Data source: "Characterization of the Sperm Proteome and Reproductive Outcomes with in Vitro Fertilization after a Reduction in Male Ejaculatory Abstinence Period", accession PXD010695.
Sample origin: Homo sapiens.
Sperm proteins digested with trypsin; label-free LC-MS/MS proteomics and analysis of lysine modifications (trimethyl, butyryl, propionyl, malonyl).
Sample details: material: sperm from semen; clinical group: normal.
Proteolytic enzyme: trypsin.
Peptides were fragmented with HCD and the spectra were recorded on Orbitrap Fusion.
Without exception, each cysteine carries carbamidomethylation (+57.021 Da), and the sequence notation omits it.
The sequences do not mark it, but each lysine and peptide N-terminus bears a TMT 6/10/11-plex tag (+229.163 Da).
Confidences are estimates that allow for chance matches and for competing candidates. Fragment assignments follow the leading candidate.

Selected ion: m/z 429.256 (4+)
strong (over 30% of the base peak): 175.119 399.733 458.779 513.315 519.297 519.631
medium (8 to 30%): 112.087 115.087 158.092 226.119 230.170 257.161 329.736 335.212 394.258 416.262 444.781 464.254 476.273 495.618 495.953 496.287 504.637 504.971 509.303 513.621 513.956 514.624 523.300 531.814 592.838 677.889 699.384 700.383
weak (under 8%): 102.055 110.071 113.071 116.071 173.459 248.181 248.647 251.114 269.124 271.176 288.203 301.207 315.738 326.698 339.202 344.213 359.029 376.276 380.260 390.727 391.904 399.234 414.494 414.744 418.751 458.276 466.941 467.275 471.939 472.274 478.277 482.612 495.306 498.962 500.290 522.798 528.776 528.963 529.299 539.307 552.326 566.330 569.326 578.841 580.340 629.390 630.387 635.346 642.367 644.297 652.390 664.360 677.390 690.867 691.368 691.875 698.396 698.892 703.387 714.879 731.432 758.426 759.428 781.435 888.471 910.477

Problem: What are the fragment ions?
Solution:
| m/z | ion |
|---|---|
| 175.119 | y1 |
| 288.203 | y2 |
| 416.262 | y3 |
| 513.315 | y4 |
| 257.161 | y4++ |
| 335.212 | y5++ |
| 399.733 | y6++ |
| 464.254 | y7++ |
| 528.776 | y8++ |
| 471.939 | y9+++ |
| 301.207 | b1 |
| 329.736 | b2++ |
| 394.258 | b3++ |
| 458.779 | b4++ |
| 523.300 | b5++ |
| 476.273 | b8+++ |
| 158.092 | y1-NH3 |
| 271.176 | y2-NH3 |
| 399.234 | y3-NH3 |
| 495.306 | y4-H2O |
| 496.287 | y4-NH3 |
| 248.647 | y4-NH3++ |
| 652.390 | y5-NH3 |
| 326.698 | y5-NH3++ |
| 781.435 | y6-NH3 |
| 390.727 | y6-H2O++ |
| 910.477 | y7-NH3 |
| 698.396 | y9-H2O++ |
| 698.892 | y9-NH3++ |
| 592.838 | b6-NH3++ |
| 339.202 | int PQI |
| 102.055 | immonium E |
| 112.087 | immonium R-NH3 |
| 230.170 | whole tag |
| 472.274 | y9+++ isotope |

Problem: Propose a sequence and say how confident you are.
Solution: AKEEERPQIR
How sure: 0.99

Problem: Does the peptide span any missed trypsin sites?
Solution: Missed cleavages: 1; C-terminal to K2.

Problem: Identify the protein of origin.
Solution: Unconventional myosin-Va (MYO5A, Q9Y4I1), residues 1188 to 1197.

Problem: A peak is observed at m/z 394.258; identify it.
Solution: At m/z 394.258 the ion is b3++, which denotes the first 3 residues (AKE), charge 2+.